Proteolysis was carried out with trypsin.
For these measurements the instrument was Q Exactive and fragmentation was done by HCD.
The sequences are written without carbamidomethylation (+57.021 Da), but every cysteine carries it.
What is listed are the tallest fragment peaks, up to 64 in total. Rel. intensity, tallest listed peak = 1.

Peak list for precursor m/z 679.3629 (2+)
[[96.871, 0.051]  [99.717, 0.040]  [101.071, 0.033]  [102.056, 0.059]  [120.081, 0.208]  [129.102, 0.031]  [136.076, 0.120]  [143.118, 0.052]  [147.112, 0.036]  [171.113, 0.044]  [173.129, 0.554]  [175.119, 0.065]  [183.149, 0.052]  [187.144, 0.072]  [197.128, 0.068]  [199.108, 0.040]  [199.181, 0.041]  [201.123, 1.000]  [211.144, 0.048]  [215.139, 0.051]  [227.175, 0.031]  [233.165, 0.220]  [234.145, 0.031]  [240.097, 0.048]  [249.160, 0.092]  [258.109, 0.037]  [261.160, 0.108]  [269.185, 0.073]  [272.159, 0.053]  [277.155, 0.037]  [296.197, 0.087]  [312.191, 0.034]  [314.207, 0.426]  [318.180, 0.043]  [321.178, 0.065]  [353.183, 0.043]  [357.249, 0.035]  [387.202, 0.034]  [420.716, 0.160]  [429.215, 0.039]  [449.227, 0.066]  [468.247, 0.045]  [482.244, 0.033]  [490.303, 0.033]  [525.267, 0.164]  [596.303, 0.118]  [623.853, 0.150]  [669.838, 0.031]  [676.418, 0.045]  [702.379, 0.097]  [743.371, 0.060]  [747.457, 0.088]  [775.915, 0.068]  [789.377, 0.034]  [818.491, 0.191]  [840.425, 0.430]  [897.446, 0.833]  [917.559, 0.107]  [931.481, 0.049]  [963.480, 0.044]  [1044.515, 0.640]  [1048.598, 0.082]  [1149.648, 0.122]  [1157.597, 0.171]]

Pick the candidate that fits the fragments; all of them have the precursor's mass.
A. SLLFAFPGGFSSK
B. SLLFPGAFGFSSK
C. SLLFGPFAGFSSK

The answer is C. The b and y ion matches total 11 for A, 12 for B and 15 for C.

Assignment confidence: confident, 99%
Peak annotations: 147.112 is y1, 234.145 is y2, 321.178 is y3, 468.247 is y4, 525.267 is y5, 596.303 is y6, 743.371 is y7, 840.425 is y8, 420.716 is y8^2+, 897.446 is y9, 449.227 is y9^2+, 1044.515 is y10, 1157.597 is y11, 201.123 is b2, 314.207 is b3, 129.102 is y1-H2O, 296.197 is b3-H2O, 173.129 is a2, 199.181 is int. LL-CO, 227.175 is int. LL, 233.165 is int. LF-CO, 261.160 is int. LF, 318.180 is int. LFG, 120.081 is immonium F